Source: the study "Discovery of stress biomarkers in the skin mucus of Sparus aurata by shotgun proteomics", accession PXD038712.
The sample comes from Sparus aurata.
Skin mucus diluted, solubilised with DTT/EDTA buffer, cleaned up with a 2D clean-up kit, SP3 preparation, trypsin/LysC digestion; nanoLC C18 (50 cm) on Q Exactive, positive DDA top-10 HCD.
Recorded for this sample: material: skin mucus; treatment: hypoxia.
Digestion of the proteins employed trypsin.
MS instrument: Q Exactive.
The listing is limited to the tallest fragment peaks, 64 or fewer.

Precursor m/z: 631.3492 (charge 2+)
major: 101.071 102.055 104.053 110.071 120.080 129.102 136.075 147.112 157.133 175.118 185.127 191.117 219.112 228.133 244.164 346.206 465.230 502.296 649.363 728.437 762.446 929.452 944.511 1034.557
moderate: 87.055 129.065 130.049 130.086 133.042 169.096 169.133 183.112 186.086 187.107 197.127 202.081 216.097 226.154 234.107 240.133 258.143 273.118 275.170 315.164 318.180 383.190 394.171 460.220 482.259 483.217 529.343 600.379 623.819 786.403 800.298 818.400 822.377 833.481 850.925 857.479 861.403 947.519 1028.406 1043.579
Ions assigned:
120.080 → immonium F
129.102 → y1-H2O+
649.363 → y7+
762.446 → y8+
147.112 → y1+
346.206 → y4+
1034.557 → y11+
502.296 → y6+
101.071 → a2+
228.133 → b3+
130.086 → y1-NH3+
833.481 → y9+
275.170 → y3+
273.118 → int(SNA)
129.065 → b2+
947.519 → y10+
258.143 → y3-NH3+
483.217 → b6-NH3+
318.180 → int(IFG)
315.164 → b4+
87.055 → immonium N
Putative peptide: GAVSNAIFGVAGAK
Confidence in the match: 99%
Other candidates: none found
PTMs: none
Chemical formula: C56H92N16O17
Source protein: Poly [ADP-ribose] polymerase (parp14rs1, A0A671W0L9)
Taxon: Sparus aurata
Measured neutral mass: 1260.684 Da